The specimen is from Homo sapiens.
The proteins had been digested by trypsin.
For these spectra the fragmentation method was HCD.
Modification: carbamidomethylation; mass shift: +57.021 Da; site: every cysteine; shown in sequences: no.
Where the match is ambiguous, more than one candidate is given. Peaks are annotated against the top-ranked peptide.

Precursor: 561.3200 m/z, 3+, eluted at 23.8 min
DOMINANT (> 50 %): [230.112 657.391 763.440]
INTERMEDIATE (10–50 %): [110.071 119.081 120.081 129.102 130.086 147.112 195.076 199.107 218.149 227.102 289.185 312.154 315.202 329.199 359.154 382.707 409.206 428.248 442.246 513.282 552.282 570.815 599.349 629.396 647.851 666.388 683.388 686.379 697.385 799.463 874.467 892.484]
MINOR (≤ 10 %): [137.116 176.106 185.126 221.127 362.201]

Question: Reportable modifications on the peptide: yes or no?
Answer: Nope.

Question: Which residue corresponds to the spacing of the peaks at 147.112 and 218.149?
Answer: The separation is 71.037, consistent with alanine (A) at residue mass 71.037.

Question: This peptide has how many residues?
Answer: The peptide has 16 residues.

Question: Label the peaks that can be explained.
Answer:
| m/z | ion |
|---|---|
| 147.11 | y1 +K |
| 218.15 | y2 +A |
| 289.19 | y3 +A |
| 599.35 | y7 |
| 686.38 | y8 +S |
| 799.46 | y9 +L |
| 513.28 | y11++ +PE |
| 657.39 | b5 |
| 329.20 | b5++ |
| 442.25 | b7++ +PE |
| 570.82 | b10++ +LSG |
| 647.85 | b12++ +PG |
| 697.39 | b13++ +V |
| 129.10 | y1-H2O |
| 130.09 | y1-NH3 |
| 428.25 | y5-NH3 |
| 629.40 | a5 |
| 110.07 | imm(H) |

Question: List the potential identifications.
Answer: HLRLHPELSGPGVAAK
How sure: 99%